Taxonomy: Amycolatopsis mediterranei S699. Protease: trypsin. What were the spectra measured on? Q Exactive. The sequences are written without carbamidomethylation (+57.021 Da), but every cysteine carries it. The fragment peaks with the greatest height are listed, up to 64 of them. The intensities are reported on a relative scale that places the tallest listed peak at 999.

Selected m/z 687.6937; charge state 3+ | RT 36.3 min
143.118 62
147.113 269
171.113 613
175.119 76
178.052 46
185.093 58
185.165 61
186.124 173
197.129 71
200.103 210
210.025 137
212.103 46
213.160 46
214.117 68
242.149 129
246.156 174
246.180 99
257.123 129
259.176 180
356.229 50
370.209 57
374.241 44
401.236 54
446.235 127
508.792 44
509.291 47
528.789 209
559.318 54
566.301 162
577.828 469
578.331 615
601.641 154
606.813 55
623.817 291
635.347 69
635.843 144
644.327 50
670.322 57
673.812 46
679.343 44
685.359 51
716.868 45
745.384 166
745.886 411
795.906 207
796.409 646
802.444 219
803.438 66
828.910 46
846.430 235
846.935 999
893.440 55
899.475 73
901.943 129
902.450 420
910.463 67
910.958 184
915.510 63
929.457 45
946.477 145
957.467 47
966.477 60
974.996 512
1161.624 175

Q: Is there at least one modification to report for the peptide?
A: No modification to report.

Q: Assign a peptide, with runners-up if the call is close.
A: LGAQTTGYDVRPEVAEQVK
Conf.: very strong, 99%

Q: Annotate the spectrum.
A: a2 143.12; y1 147.11; b2 171.11; b3 242.15; y2 246.18; internal GAQ 257.12; y3-H2O 356.23; b4 370.21; y3 374.24; y10 2+ 577.83; y10 2+ 13C 578.33; y11 2+ 635.35; y12 2+ 716.87; y13 2+ 745.38; y14 2+ 795.91; y15 2+ 846.43; y8 899.48; y16-NH3 2+ 901.94; y16 2+ 910.46

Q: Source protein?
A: NAD(P) transhydrogenase subunit alpha part 1 (RAM_10625, A0A9R0NU36), residues 193 to 211.

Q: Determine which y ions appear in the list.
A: y1, y2, y3, y8, y10, y11, y12, y13, y14, y15 and y16.

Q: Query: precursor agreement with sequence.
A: The theoretical value, m/z 687.6919, yields a relative error of +2.6 ppm.